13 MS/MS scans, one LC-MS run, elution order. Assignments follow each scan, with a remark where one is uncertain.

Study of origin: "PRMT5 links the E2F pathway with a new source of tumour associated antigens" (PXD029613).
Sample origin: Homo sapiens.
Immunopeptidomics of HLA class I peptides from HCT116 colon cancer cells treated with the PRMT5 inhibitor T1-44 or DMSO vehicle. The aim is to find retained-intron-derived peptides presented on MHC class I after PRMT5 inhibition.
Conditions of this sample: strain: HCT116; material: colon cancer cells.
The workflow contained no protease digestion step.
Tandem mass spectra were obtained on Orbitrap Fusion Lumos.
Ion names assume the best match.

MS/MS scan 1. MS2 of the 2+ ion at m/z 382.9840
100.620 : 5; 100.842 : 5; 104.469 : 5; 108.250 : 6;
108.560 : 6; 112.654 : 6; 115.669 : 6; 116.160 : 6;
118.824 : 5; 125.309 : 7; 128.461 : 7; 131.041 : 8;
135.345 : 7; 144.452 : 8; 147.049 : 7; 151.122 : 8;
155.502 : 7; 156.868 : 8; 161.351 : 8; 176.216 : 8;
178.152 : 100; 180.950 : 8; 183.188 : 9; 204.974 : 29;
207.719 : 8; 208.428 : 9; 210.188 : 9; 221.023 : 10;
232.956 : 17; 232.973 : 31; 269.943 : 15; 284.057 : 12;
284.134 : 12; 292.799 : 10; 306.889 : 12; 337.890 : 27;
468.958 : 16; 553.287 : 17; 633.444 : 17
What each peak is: none made
Proposed peptide: no confident match

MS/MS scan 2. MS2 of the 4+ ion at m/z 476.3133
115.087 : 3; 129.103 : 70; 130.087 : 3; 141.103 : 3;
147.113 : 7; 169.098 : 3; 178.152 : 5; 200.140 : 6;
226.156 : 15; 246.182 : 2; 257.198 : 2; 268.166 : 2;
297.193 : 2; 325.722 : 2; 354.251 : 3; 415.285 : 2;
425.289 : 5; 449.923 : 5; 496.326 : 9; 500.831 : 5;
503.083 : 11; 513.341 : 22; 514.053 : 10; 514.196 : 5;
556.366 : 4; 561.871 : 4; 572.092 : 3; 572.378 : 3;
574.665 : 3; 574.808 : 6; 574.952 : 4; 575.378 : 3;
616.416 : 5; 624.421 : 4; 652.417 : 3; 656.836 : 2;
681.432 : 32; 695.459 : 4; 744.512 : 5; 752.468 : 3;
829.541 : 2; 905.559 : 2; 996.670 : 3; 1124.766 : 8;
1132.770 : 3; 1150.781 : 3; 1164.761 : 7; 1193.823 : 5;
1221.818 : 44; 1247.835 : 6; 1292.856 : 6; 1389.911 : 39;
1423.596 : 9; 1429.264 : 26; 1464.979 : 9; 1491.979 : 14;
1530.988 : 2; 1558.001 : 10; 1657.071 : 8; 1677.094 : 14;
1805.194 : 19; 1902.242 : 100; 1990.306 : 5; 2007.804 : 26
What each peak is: 129.10 y1-H2O, 130.09 y1-NH3, 141.10 internal-AP-CO, 147.11 y1, 169.10 internal-AP, 200.14 internal-KA, 226.16 b2, 246.18 y2, 257.20 internal-KK, 268.17 internal-VAP, 297.19 b6-NH3^2, 496.33 b15^3, 513.34 y5, 681.43 y7, 695.46 b14^2, 752.47 y8, 1132.77 b11-H2O, 1150.78 b11, 1164.76 y12, 1193.82 a12, 1221.82 b12, 1292.86 y13, 1389.91 b14, 1491.98 y15, 1558.00 b16, 1657.07 b17, 1677.09 y17, 1805.19 y18, 1902.24 precursor
Proposed peptide: PKGKKAKGKKVAPAPAVVK (95%)
Modifications: none
Mass error: -3.2 ppm
Protein match: Large ribosomal subunit protein eL8 (RPL7A, P62424)
Protein positions: 2-20

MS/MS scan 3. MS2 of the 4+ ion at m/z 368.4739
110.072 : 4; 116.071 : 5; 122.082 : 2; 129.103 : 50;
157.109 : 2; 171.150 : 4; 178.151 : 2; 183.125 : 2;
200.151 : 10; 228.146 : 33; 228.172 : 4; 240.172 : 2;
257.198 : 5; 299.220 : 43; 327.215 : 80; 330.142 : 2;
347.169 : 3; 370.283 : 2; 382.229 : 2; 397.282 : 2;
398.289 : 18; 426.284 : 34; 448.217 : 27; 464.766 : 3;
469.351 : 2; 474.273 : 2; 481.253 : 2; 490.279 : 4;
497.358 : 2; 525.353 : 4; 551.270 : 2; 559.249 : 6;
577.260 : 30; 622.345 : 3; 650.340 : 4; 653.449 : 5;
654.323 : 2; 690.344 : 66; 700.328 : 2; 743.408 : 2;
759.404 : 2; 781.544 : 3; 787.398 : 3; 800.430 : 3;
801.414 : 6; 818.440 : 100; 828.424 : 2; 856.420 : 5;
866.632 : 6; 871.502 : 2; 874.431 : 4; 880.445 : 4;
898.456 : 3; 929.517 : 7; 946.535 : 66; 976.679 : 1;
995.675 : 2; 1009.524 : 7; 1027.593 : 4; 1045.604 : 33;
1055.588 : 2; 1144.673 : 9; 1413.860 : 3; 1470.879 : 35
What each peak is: 200.15 a2, 228.15 b2, 228.17 internal-VK, 257.20 internal-KK, 299.22 a3, 327.22 b3, 330.14 y3-NH3, 347.17 y3, 370.28 internal-KKI, 382.23 y10^3, 398.29 a4, 426.28 b4, 448.22 y4, 464.77 y8-H2O^2, 469.35 internal-VKKI, 497.36 a5, 525.35 b5, 559.25 y5-H2O, 577.26 y5, 653.45 b6, 690.34 y6, 781.54 b7, 800.43 y7-H2O, 801.41 y7-NH3, 818.44 y7, 929.52 y8-NH3, 946.54 y8, 1027.59 y9-H2O, 1045.60 y9, 1144.67 y10, 1470.88 precursor
Proposed peptide: RAVVVKKIETRDG (98%)
Modifications: none
Mass error: -0.9 ppm
Protein match: Keratin, type II cytoskeletal 8 (KRT8, P05787)
Protein positions: 459-471

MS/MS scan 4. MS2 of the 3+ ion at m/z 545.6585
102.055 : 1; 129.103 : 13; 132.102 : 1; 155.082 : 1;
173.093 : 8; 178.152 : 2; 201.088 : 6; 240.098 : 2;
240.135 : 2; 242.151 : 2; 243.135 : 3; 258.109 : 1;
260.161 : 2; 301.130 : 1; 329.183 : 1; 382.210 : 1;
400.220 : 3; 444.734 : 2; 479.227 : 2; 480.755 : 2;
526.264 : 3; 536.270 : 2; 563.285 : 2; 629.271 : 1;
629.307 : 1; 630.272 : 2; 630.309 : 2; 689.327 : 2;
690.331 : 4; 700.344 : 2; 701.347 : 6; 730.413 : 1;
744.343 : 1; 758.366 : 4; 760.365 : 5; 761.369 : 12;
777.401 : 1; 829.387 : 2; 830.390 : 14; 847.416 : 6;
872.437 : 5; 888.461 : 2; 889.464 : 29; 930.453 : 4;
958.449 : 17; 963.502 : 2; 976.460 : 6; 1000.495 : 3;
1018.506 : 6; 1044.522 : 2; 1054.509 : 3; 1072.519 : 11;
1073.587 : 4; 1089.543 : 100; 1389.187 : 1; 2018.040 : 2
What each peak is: none made
Proposed peptide: not identified
Seems to contain ions of: AEKAYHEQL, charge 2, m/z 544.77; its peaks: 132.10 y1, 201.09 b2, 260.16 y2, 329.18 b3, 400.22 b4, 526.26 y4, 563.29 b5, 689.33 y5, 700.34 b6, 760.37 y6, 829.39 b7, 888.46 y7

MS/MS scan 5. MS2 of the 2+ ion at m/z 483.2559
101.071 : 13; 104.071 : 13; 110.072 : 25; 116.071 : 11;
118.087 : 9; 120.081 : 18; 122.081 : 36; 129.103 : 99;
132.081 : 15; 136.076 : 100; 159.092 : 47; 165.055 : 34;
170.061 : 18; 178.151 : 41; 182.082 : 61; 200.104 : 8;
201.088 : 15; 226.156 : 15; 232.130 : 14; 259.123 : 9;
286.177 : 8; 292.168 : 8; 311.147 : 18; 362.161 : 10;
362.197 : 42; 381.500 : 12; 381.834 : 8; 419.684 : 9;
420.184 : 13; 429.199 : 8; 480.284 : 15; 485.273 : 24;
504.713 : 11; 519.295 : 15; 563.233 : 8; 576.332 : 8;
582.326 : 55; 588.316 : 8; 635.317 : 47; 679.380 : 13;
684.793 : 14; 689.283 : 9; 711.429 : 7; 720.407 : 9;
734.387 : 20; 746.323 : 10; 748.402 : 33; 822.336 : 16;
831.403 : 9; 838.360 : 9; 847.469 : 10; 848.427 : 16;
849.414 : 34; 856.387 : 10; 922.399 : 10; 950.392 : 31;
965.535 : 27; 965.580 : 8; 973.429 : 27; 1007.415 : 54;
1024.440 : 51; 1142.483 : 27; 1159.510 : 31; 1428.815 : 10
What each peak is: none made
Proposed peptide: unassigned

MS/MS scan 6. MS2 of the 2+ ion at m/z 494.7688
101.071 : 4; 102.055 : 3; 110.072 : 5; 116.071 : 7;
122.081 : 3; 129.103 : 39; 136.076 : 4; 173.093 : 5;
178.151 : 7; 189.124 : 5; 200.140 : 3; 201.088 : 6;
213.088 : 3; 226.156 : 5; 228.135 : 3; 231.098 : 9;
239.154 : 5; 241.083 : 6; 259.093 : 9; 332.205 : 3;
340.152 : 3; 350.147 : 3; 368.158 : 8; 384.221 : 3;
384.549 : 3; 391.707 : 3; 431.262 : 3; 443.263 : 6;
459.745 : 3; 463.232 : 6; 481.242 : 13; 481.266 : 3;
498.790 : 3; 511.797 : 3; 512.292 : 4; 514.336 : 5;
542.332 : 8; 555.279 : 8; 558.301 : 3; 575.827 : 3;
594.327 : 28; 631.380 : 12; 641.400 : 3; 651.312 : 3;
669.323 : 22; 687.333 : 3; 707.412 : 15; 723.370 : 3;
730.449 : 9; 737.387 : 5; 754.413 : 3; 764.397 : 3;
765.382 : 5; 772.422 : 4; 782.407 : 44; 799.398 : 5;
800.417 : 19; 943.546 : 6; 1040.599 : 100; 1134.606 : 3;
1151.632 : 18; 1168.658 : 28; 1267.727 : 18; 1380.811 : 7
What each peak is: 102.06 a1, 189.12 y2, 231.10 a2, 241.08 b2-H2O, 259.09 b2, 340.15 b3-H2O, 391.71 b7-H2O^2, 443.26 internal-SKNL, 555.28 b5-H2O, 631.38 y6, 669.32 b6-H2O, 687.33 b6, 730.45 y7, 772.42 a7, 782.41 b7-H2O, 800.42 b7
Proposed peptide: EEVSKNLVA (90%)
Modifications: none
Mass error: -0.6 ppm
Protein match: Calcium-binding protein 39 (CAB39, Q9Y376)
Protein positions: 41-49

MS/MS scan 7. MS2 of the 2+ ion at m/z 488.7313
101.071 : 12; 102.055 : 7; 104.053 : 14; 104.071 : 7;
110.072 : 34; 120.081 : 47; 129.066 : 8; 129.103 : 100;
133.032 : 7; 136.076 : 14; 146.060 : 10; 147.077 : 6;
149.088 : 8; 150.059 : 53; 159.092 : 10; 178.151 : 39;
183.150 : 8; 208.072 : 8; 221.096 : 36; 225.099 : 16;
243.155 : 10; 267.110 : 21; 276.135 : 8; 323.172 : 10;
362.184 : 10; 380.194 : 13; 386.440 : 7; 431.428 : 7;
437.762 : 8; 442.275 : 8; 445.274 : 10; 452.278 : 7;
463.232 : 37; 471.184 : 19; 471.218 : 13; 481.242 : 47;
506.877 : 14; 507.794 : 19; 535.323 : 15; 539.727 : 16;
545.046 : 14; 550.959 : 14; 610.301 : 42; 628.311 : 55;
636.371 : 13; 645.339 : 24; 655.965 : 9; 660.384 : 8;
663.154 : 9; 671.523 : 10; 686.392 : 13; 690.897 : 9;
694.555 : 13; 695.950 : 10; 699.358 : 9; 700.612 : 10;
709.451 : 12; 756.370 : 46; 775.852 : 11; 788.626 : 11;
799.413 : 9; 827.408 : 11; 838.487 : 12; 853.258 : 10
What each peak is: 101.07 Imm-Q, 102.06 Imm-E, 104.05 Imm-M, 110.07 Imm-H, 120.08 Imm-F, 150.06 y1, 221.10 y2, 267.11 b2, 276.14 internal-FQ, 362.18 b3-H2O, 380.19 b3, 463.23 b4-H2O, 481.24 b4, 610.30 b5-H2O, 628.31 b5, 756.37 b6, 799.41 a7, 827.41 b7
Proposed peptide: HELTFQAM (95%)
Modifications: none
Mass error: -0.4 ppm

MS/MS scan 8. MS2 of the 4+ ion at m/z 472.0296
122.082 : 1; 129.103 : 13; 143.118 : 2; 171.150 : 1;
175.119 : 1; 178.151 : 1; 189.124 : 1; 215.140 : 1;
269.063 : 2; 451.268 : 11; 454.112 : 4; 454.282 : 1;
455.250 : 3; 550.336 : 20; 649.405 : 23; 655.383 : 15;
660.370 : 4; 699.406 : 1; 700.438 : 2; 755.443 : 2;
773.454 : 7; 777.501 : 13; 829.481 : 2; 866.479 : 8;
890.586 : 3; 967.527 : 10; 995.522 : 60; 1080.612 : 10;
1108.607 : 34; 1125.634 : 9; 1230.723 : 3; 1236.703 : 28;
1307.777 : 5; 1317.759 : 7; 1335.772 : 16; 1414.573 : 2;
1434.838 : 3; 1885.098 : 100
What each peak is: 451.27 y3, 550.34 y4, 649.41 y5, 777.50 y6, 866.48 b8, 1080.61 a10, 1108.61 b10, 1236.70 b11, 1307.78 a12, 1317.76 b12-H2O, 1335.77 b12, 1434.84 b13, 1885.10 precursor
Proposed peptide: ALALREPDLEKVVRYL (90%)
Modifications: none
Mass error: +3.2 ppm
Protein match: Ryanodine receptor 2 (RYR2, Q92736)
Protein positions: 2254-2269

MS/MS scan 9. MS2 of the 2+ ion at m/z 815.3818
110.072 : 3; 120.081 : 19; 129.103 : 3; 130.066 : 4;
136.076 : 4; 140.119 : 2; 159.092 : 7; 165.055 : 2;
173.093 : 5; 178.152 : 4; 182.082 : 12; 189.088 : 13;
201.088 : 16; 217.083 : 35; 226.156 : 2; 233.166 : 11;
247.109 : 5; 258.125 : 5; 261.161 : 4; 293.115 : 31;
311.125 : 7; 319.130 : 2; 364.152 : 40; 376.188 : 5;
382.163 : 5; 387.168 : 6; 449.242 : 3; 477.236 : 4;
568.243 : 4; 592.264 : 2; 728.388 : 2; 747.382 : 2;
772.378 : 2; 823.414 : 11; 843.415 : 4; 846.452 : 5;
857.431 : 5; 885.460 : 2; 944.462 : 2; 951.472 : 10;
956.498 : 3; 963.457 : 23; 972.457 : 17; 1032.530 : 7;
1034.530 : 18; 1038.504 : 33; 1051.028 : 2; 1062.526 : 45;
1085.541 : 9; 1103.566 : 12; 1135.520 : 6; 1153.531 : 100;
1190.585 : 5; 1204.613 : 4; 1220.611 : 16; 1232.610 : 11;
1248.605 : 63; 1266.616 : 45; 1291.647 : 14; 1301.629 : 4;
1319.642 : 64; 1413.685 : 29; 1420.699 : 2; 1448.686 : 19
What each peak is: 120.08 Imm-F, 136.08 Imm-Y, 159.09 Imm-W, 173.09 internal-AE-CO, 182.08 y1, 189.09 a2, 201.09 internal-AE, 217.08 b2, 233.17 internal-FI-CO, 258.13 internal-WA, 261.16 internal-FI, 293.12 y2-H2O, 311.13 y2, 364.15 b3, 376.19 internal-FID, 382.16 y3, 387.17 internal-WAE, 449.24 a4, 477.24 b4, 568.24 y4, 592.26 b5, 823.41 y6, 951.47 y7, 963.46 b8, 1034.53 a9, 1038.50 y8, 1062.53 b9, 1135.52 y9-H2O, 1153.53 y9, 1220.61 a10, 1248.61 b10, 1266.62 y10, 1291.65 a11, 1301.63 b11-H2O, 1319.64 b11, 1413.69 y11, 1420.70 a12, 1448.69 b12
Proposed peptide: SEFIDSQRVWAEY (99%)
Modifications: none
Mass error: +1.2 ppm
Protein match: Pre-mRNA-processing-splicing factor 8 (PRPF8, Q6P2Q9)
Protein positions: 1377-1389

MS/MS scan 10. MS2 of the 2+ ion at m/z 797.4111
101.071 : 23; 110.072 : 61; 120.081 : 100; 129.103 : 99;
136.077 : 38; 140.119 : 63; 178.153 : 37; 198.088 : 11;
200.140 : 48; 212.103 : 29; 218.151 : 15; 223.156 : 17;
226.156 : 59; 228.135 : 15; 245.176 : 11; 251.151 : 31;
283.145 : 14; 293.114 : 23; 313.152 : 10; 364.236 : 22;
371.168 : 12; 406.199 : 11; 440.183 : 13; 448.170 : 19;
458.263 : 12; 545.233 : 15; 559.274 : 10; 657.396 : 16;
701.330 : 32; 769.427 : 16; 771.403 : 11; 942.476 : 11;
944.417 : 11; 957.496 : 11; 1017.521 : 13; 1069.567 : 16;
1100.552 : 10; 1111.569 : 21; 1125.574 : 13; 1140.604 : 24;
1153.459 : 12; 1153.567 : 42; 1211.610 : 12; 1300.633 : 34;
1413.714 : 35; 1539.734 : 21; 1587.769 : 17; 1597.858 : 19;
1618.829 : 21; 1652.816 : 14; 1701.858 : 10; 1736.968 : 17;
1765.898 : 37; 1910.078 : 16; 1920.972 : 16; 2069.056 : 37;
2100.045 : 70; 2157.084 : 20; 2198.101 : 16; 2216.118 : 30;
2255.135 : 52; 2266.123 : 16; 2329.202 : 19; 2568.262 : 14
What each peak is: none made
Proposed peptide: no confident match

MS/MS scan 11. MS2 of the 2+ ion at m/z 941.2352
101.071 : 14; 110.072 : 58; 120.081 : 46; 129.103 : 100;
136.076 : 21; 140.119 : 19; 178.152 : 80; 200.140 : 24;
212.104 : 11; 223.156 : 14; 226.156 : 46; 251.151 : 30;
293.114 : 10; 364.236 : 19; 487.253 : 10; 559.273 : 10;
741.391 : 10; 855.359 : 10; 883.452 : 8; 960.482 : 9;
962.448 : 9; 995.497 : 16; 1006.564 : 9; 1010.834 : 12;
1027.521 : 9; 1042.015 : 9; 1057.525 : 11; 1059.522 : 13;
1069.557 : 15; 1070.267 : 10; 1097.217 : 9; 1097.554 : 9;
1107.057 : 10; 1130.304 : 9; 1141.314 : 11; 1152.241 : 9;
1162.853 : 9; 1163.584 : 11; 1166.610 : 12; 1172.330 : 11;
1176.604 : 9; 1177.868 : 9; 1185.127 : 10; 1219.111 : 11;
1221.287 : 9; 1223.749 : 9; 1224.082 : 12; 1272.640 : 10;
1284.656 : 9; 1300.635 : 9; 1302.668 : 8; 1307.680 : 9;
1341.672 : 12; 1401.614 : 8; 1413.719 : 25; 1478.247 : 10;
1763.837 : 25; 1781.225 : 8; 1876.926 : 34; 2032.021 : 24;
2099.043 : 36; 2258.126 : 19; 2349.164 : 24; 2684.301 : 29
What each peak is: none made
Proposed peptide: no peptide assigned

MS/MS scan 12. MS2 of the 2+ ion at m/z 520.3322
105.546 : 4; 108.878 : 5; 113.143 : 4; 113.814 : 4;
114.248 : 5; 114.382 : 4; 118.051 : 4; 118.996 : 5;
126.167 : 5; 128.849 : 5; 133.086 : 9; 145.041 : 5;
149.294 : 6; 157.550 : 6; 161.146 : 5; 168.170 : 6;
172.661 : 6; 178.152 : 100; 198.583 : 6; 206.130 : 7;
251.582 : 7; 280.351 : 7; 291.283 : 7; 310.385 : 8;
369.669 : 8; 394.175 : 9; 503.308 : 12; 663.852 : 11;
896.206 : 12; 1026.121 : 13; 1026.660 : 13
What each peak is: none made
Proposed peptide: no confident match

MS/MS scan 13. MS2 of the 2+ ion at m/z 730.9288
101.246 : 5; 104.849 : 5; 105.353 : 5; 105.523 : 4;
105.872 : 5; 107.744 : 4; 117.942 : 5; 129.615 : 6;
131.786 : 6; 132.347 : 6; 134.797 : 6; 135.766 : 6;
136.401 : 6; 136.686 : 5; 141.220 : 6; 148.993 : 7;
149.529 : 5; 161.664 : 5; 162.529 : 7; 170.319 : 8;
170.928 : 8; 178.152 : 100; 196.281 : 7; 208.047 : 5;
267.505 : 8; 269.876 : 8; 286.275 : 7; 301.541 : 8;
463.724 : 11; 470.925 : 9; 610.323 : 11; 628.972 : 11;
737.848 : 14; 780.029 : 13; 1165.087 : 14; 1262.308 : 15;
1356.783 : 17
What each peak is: none made
Proposed peptide: not identified